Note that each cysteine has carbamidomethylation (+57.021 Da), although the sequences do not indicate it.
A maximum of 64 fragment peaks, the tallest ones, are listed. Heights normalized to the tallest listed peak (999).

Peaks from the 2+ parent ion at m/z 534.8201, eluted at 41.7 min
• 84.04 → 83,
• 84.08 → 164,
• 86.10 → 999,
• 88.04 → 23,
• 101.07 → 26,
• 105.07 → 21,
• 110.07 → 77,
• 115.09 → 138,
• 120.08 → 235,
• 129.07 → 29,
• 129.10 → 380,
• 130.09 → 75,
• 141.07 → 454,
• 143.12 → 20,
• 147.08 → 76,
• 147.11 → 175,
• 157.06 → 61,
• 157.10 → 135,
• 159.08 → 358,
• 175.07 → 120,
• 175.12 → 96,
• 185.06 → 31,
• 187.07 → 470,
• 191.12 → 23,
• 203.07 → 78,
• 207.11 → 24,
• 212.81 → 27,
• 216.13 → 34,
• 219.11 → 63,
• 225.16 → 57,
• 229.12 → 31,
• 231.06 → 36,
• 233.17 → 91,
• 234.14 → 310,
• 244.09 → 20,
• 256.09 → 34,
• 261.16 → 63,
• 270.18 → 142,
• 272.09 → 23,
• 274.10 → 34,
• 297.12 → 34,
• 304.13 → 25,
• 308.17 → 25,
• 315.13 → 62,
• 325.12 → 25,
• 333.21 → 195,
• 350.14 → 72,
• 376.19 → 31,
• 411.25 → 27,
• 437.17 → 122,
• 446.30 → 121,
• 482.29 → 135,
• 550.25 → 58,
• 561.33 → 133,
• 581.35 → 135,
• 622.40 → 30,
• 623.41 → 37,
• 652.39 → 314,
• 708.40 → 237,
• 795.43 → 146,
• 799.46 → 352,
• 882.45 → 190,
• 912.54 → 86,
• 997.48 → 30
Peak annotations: 86.10 Imm-L/I, 129.10 a2, 799.46 y7, 652.39 y6, 120.08 Imm-F, 270.18 b3, 157.10 b2, 482.29 y4, 581.35 y5, 175.12 y1, 912.54 y8, 110.07 Imm-H, 411.25 y3, 308.17 VAH internal
Proposed sequence: GVIFAVAHVR (high, 99%)
Modifications: none | Chemical formula: C50H81N15O11 | Monoisotopic mass: 1067.6240 Da | Bond coverage: 7 of 9 | Neutral mass: 1067.626 Da | Residues the ladder does not order: G1-V2, H8-V9
Looks chimeric with: ADSSFDIVSK [z=2] - 147.11 y1, 187.07 b2, 234.14 y2, 274.10 b3, 333.21 y3, 446.30 y4, 708.40 y6, 795.43 y7, 882.45 y8, 997.48 y9

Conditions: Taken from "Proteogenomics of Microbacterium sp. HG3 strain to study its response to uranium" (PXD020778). The sample comes from Microbacterium sp. Sample conditions: strain: HG3. The peptides come from proteins digested with trypsin. The mass spectrometer used for acquisition was Q Exactive HF.